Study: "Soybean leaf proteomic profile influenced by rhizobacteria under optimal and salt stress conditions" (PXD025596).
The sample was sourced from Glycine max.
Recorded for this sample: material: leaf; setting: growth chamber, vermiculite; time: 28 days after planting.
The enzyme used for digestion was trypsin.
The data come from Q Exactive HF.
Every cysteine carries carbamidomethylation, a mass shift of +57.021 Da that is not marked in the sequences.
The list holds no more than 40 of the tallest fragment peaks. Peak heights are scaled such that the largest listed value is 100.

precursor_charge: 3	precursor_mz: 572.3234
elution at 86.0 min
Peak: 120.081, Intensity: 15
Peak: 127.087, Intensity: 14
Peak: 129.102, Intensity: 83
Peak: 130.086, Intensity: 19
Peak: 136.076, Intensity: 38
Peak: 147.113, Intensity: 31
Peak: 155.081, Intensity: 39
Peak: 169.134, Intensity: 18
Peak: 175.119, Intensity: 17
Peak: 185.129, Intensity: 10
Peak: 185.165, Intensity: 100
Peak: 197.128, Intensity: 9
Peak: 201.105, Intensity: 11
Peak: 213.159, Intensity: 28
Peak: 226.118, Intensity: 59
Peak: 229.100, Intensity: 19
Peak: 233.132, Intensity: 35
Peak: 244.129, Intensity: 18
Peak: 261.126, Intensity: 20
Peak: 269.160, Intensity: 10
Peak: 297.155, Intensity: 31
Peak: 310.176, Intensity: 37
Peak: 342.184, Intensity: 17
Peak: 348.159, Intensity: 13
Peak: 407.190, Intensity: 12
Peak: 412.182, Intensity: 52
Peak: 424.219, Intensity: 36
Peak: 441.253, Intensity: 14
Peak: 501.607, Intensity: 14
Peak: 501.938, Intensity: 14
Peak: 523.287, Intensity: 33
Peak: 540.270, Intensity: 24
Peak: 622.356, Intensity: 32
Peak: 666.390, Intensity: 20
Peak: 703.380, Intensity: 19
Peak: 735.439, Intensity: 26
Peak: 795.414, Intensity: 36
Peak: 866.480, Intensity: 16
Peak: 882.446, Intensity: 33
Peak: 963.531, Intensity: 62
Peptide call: VIPGAADKPMIVVNYK - 0.99
Mods: none
Error: -0.2 ppm
Intensity explained: 77%
Species: Glycine max
Observed mass: 1713.948 Da
Identified fragments:
Peak: 120.081, Intensity: 15 ?
Peak: 127.087, Intensity: 14 PG-CO internal
Peak: 129.102, Intensity: 83 y1-H2O
Peak: 130.086, Intensity: 19 y1-NH3
Peak: 136.076, Intensity: 38 immonium Y
Peak: 147.113, Intensity: 31 y1
Peak: 155.081, Intensity: 39 PG internal
Peak: 169.134, Intensity: 18 ?
Peak: 175.119, Intensity: 17 ?
Peak: 185.129, Intensity: 10 ?
Peak: 185.165, Intensity: 100 a2
Peak: 197.128, Intensity: 9 ?
Peak: 201.105, Intensity: 11 PM-CO internal
Peak: 213.159, Intensity: 28 b2
Peak: 226.118, Intensity: 59 PGA internal
Peak: 229.100, Intensity: 19 PM internal
Peak: 233.132, Intensity: 35 ?
Peak: 244.129, Intensity: 18 DK internal
Peak: 261.126, Intensity: 20 ?
Peak: 269.160, Intensity: 10 ?
Peak: 297.155, Intensity: 31 PGAA internal
Peak: 310.176, Intensity: 37 y2
Peak: 342.184, Intensity: 17 PMI internal
Peak: 348.159, Intensity: 13 ?
Peak: 407.190, Intensity: 12 y3-NH3
Peak: 412.182, Intensity: 52 PGAAD internal
Peak: 424.219, Intensity: 36 y3
Peak: 441.253, Intensity: 14 PMIV internal
Peak: 501.607, Intensity: 14 y14^3
Peak: 501.938, Intensity: 14 y14^3 M+1
Peak: 523.287, Intensity: 33 y4
Peak: 540.270, Intensity: 24 ?
Peak: 622.356, Intensity: 32 y5
Peak: 666.390, Intensity: 20 ?
Peak: 703.380, Intensity: 19 y13^2
Peak: 735.439, Intensity: 26 y6
Peak: 795.414, Intensity: 36 ?
Peak: 866.480, Intensity: 16 y7
Peak: 882.446, Intensity: 33 ?
Peak: 963.531, Intensity: 62 y8